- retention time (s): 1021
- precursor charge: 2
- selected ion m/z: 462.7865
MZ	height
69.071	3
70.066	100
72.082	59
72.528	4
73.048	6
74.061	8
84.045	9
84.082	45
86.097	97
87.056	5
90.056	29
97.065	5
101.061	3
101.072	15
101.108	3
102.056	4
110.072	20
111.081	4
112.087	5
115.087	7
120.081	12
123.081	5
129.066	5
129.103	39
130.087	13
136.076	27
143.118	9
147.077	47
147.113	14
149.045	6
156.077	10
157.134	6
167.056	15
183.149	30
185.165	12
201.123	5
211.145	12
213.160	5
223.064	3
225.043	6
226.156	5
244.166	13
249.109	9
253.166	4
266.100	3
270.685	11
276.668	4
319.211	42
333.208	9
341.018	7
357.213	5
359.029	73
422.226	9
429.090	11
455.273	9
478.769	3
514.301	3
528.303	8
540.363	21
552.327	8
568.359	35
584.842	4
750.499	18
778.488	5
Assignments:
mz,ion
90.056,y1 +A
147.077,y2 +G
357.213,y4 +PI
455.273,b4
568.359,b5 +L
333.208,b6(2+) +P
778.488,b7 +I
129.066,y2-H2O
253.166,b2-NH3
540.363,a5
750.499,a7
70.066,imm(P)
84.045,imm(Q-NH3)
86.097,imm(L/I)
101.072,imm(Q)
112.087,imm(R-NH3)
Candidate: LRQGLPIGA
ID confidence: secure
Mods: none
Formula: C41H73N13O11
Mass error: +3.5 ppm
Protein: Large ribosomal subunit protein uL5 (rplE, A0A0K2G9J7)
Protein positions: 115-123
Neutral mass: 923.558 Da
Termini: one end was not made by the enzyme
Residues whose order the peaks leave open: L1-G4

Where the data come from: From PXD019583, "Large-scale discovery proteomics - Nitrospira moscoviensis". The sample derives from Nitrospira moscoviensis. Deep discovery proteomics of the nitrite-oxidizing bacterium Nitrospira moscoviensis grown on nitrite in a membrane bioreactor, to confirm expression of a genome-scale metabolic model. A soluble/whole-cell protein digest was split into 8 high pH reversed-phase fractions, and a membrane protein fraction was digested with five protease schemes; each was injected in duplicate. The sample: strain: M-1; genome: NZ_CP011801.1; material: cells; medium: NOB mineral salts medium with nitrite; setting: membrane bioreactor, steady state; extract: membrane protein fraction (DDM solubilised). The enzyme used for digestion was trypsin. Spectra from Q Exactive.